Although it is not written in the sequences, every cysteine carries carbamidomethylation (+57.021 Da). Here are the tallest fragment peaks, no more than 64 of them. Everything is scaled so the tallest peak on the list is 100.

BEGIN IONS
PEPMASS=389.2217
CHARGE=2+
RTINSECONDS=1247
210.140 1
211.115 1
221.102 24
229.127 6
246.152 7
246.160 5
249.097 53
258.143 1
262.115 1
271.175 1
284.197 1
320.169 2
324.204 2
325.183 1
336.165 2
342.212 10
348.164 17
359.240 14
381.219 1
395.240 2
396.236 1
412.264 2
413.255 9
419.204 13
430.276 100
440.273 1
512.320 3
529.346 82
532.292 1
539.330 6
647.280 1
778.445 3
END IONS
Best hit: [-17.0265]-QHVALAR, high
Modifications: cyclisation to pyroglutamate on the N-terminus | Precursor error: -0.6 ppm | Share of listed intensity explained: 91% | Protein match: TonB dependent receptor (CCNA_03615, A0A0H3CDK2) | Species: Caulobacter vibrioides | Order not fixed by the main ion series: Q1-H2, A6-R7
Peak annotations: 221.102 -> a2 | 229.127 -> y2-NH3 | 246.160 -> y2 | 249.097 -> b2 | 284.197 -> int(VAL) | 320.169 -> a3 | 342.212 -> y3-NH3 | 348.164 -> b3 | 359.240 -> y3 | 412.264 -> y4-H2O | 413.255 -> y4-NH3 | 419.204 -> b4 | 430.276 -> y4 | 512.320 -> y5-NH3 | 529.346 -> y5 | 532.292 -> b5

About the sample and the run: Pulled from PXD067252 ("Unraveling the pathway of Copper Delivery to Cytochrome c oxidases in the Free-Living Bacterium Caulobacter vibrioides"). Sample origin: Caulobacter vibrioides NA1000. Conditions of this sample: strain: NA1000; material: whole cells. Proteins were digested with trypsin. Mass spectrometer used: timsTOF Pro.